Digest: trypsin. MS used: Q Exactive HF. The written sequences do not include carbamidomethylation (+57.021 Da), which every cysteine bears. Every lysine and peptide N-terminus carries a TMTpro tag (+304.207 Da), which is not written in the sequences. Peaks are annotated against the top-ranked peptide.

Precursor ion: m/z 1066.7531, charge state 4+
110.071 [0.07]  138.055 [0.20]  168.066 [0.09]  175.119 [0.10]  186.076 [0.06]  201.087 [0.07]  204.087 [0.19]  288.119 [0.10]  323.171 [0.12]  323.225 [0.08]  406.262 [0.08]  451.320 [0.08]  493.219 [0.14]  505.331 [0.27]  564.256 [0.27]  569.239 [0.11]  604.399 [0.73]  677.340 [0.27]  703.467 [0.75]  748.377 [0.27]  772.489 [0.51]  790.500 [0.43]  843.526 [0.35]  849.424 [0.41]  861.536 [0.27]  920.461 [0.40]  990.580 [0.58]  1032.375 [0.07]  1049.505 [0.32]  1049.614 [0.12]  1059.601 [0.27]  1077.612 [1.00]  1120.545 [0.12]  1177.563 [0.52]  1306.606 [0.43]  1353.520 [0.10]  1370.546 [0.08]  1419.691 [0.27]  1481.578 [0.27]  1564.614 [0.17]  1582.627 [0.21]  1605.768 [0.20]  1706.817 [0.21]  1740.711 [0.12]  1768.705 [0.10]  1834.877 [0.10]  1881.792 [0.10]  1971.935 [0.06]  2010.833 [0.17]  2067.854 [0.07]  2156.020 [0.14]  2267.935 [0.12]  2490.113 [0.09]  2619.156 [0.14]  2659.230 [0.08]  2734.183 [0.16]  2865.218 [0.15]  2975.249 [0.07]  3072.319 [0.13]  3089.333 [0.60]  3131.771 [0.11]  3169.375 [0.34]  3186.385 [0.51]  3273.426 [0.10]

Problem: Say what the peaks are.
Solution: 1077.612 = b8, 703.467 = b4, 604.399 = b3, 990.580 = b7, 1177.563 = y12, 772.489 = b5-H2O, 1306.606 = y13, 790.500 = b5, 849.424 = y8, 920.461 = y9, 843.526 = b6-H2O, 3169.375 = y29-H2O, 1049.505 = y10, 1059.601 = b8-H2O, 505.331 = b2, 1419.691 = y14, 564.256 = y5, 677.340 = y6, 748.377 = y7, 861.536 = b6, 1706.817 = y16, 1605.768 = y15, 2734.183 = y25, 2865.218 = y26, 493.219 = y4, 2156.020 = y20, 2619.156 = y24, 3072.319 = y28-H2O, 323.171 = internal PPQ, 1120.545 = y11, 1049.614 = a8, 569.239 = internal PPQMD, 175.119 = y1, 288.119 = internal SAE, 1834.877 = y17, 2490.113 = y23, 406.262 = b1, 2659.230 = b22, 110.071 = imm(H), 2975.249 = y27-H2O, 201.087 = internal AE, 1971.935 = y18

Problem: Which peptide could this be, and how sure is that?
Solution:
#1 TVVVSAESPPQMDESSCPSHQTWLEGAEATALACSAR (0.99)

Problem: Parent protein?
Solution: Intercellular adhesion molecule 5 (Icam5, D4A435), residues 656 to 692.

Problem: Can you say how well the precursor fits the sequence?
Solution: The computed m/z is 1066.7534; the error is therefore -0.2 ppm.